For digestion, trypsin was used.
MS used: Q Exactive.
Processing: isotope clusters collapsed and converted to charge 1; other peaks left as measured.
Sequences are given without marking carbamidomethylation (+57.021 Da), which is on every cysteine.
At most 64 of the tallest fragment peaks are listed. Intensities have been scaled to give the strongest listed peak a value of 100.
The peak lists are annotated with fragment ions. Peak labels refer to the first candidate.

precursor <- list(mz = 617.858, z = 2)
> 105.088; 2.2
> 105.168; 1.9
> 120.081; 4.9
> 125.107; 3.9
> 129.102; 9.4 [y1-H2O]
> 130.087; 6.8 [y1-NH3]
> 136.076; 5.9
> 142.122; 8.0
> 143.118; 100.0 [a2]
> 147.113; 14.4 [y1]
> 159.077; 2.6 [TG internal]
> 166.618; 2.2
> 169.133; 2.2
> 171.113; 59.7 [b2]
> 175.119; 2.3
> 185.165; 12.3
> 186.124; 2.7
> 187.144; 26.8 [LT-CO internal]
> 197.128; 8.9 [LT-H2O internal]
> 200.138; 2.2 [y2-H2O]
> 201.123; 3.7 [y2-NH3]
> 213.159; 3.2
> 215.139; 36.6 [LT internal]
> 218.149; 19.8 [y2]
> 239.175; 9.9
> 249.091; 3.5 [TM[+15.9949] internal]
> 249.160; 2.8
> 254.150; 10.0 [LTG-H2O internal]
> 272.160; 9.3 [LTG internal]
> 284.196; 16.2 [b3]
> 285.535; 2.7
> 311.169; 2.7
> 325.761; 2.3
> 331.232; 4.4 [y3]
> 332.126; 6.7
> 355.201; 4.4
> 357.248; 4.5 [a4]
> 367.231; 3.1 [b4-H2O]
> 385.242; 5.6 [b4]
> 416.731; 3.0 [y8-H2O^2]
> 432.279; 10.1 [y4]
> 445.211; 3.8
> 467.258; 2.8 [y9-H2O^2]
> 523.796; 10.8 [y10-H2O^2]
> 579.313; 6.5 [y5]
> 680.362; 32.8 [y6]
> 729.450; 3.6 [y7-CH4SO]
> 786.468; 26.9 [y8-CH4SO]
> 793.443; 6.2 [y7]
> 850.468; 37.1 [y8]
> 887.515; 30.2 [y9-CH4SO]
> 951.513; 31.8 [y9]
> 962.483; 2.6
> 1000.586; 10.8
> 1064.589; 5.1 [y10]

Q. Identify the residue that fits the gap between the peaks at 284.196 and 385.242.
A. The spacing of 101.046 matches threonine (T), whose residue mass is 101.048.

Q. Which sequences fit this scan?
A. {"GILTGLTM[+15.9949]TIAK": "99%"}

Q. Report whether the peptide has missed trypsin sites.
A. None.